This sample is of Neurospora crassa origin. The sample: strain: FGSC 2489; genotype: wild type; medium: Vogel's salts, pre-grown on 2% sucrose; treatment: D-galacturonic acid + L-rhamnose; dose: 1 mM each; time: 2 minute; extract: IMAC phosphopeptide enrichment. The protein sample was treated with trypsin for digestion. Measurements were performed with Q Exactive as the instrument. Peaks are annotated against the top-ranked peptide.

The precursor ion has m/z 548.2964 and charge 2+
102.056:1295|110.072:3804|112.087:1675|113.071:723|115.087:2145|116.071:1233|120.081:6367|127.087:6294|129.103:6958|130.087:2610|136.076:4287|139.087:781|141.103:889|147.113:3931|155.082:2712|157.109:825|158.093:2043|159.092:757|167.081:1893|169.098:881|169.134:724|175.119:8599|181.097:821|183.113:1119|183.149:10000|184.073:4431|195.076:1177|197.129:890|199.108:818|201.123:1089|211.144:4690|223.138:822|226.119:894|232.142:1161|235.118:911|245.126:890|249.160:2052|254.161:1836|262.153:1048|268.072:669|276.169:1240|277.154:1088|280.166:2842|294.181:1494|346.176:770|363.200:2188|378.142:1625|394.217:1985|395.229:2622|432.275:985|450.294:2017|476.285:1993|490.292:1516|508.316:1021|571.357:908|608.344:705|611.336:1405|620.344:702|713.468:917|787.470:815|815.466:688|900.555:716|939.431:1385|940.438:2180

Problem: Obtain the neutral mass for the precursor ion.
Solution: By the relation M = (m/z − 1.00728) × 2, M is 1094.578 Da.

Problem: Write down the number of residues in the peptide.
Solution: It contains 9 residues.

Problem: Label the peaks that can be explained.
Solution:
120.081	imm. F
129.103	y1-H2O
130.087	y1-NH3
147.113	y1
183.149	a2
211.144	b2
276.169	y2-H2O
277.154	y2-NH3
280.166	b3-H3PO4
294.181	y2
378.142	b3
395.229	y3
508.316	y4
787.470	y7-H3PO4
900.555	y8-H3PO4

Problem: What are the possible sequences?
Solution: PIS(+79.97)PIITFK
Posterior probability: 99%

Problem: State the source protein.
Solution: Pru domain-containing protein (NCU02634, V5IQU7), residues 2 to 10.

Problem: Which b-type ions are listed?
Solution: b2 and b3.

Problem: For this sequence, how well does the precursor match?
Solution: The error is +0.5 ppm, given a calculated m/z of 548.2961.